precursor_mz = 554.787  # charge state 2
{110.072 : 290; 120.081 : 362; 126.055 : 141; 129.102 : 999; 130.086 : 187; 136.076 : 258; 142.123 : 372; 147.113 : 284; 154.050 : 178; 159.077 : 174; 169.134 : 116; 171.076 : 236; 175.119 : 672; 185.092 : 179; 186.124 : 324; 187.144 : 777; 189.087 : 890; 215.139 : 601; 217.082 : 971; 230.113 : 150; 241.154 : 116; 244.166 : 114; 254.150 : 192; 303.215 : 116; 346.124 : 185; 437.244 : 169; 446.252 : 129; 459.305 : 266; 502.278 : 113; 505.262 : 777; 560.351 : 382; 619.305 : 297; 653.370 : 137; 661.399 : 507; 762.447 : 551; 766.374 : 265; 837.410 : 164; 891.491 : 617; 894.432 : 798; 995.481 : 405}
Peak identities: y1 (147.113), y5 (505.262), y6 (619.305), y7 (766.374), y8 (837.410), y9 (894.432), y10 (995.481), b2 (215.139), y1-H2O (129.102), y1-NH3 (130.086), b3-H2O (254.150), a2 (187.144), a3 (244.166), int(TGA) (230.113), F immonium (120.081)
What it could be:
1. ITGAFNPSSSK | very strong, 99%
Modified residues: none | Molecular formula: C48H77N13O17 | Theoretical neutral mass: 1107.5560 Da | Matched intensity: 44% | Bond coverage: 7 of 10 | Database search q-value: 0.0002 | Source protein: Aspartyl aminopeptidase (LOC100820851, I1ITE3) | Location: 321-331 | Organism: Brachypodium distachyon | Precursor neutral mass: 1107.559 Da | Residues whose order the peaks leave open: P7-S10

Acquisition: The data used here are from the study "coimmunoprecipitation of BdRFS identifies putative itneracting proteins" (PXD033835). Sample from Brachypodium distachyon. Co-IP eluates run briefly on 12.5% SDS-PAGE, excised as single band, reduced, alkylated, in-gel trypsin digested; nanoLC on C18 PepMap 25 cm, 30 min gradient; Q Exactive HF-X top-15 DDA with HCD. The sample: material: leaf; health: healthy; extract: co-immunoprecipitation eluate, in-gel trypsin digest. Proteolysis: trypsin. Fragmentation by HCD.